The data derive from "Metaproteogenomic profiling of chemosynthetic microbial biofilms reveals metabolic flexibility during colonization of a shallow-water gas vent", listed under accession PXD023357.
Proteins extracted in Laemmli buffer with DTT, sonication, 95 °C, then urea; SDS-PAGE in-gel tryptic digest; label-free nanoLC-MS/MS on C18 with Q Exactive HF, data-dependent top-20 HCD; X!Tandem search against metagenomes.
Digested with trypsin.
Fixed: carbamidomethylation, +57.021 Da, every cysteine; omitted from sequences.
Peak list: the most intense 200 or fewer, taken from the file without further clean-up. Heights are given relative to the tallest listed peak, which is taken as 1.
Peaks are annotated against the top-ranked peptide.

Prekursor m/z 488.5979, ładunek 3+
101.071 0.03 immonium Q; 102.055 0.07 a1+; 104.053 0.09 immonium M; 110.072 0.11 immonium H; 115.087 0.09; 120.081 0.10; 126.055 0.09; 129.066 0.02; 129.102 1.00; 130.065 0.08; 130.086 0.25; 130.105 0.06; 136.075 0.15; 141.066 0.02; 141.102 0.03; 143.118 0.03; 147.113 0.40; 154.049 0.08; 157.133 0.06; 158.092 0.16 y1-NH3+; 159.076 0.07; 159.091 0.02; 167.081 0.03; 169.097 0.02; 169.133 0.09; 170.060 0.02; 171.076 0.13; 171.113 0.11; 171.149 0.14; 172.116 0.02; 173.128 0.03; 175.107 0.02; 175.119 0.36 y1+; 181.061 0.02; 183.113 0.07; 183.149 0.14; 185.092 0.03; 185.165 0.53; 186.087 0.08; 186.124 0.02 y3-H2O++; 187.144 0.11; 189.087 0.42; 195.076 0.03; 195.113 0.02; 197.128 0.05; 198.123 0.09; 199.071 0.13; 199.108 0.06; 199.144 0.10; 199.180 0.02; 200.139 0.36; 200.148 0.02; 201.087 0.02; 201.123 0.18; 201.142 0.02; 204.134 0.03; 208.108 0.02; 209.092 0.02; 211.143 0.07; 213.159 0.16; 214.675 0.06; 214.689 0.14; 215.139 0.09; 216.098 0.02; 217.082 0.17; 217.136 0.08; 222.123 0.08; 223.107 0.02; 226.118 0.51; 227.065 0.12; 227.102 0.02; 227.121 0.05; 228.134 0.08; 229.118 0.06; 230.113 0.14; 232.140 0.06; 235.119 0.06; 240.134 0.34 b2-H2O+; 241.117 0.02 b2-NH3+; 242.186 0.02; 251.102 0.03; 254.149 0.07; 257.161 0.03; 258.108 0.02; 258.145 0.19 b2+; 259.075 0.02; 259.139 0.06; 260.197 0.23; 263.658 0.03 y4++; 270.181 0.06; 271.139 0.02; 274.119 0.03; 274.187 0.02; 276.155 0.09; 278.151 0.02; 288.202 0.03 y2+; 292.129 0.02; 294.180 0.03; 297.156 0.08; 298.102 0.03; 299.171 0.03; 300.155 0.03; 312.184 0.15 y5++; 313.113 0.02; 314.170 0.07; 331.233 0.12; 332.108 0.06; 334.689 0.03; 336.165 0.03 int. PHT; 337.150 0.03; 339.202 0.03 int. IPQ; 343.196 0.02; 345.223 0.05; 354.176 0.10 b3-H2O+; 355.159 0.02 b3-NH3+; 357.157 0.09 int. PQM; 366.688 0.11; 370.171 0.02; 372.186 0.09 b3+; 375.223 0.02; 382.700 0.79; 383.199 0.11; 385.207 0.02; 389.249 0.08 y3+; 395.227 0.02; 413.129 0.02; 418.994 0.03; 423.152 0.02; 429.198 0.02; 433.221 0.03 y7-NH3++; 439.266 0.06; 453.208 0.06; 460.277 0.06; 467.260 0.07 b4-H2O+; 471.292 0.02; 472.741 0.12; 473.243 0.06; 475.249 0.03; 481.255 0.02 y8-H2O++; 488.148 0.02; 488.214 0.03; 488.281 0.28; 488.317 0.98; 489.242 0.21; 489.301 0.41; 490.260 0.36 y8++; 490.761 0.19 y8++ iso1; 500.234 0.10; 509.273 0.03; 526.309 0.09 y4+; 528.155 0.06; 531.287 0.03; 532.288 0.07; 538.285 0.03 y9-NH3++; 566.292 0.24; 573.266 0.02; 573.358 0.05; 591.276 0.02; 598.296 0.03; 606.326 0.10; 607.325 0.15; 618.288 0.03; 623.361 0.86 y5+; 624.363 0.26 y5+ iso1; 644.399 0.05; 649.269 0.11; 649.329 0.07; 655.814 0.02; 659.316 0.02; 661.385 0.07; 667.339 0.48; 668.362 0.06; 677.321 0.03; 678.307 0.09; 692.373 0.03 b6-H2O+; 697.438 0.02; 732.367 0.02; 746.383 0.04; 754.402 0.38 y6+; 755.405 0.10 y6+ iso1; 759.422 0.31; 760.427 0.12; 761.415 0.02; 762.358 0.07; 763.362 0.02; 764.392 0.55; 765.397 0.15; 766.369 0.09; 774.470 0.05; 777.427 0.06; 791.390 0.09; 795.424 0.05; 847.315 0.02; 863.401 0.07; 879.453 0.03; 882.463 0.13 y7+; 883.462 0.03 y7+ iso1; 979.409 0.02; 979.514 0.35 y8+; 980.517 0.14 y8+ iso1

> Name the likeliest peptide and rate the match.
EKNIPQMPHTLR
Estimated probability: 99%
Runners-up: nothing close

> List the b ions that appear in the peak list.
b2 and b3.

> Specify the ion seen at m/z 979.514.
The peak at m/z 979.514 is the ion y8+, which here means the last 8 residues (PQMPHTLR), charge 1+.

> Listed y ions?
y1, y2, y3, y4, y5, y6, y7 and y8.

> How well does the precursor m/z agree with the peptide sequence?
Taking 488.5978 as the calculated m/z, the error equals +0.3 ppm.